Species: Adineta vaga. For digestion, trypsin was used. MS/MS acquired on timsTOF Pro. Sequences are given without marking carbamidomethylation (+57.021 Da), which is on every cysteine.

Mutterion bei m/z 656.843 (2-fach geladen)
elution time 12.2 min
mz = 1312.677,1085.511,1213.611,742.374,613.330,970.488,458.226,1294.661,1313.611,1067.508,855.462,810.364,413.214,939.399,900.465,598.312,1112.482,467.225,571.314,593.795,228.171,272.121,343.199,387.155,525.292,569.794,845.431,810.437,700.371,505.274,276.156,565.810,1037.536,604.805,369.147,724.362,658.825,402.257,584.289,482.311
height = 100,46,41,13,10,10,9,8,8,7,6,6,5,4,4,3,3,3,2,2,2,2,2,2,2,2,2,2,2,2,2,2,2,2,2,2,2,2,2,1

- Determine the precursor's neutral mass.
  The value is 1311.671 Da, the product of (m/z − 1.00728) and 2.

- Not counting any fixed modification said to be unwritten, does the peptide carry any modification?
  No reportable modification.

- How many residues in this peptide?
  11 residues in total.

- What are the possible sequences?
  VKDDIESLHEK
Certainty: confident
Next best: n/a

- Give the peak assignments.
  1312.68 = parent, 1085.51 = y9, 1213.61 = y10, 742.37 = y6, 613.33 = y5, 970.49 = y8, 458.23 = b4, 1067.51 = y9-H2O, 855.46 = y7, 413.21 = y3, 900.47 = b8, 598.31 = y10-H2O²⁺, 467.23 = int. ESLH, 571.31 = b5, 228.17 = b2, 343.20 = b3, 276.16 = y2, 1037.54 = b9, 724.36 = y6-H2O

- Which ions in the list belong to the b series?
  b2, b3, b4, b5, b8 and b9.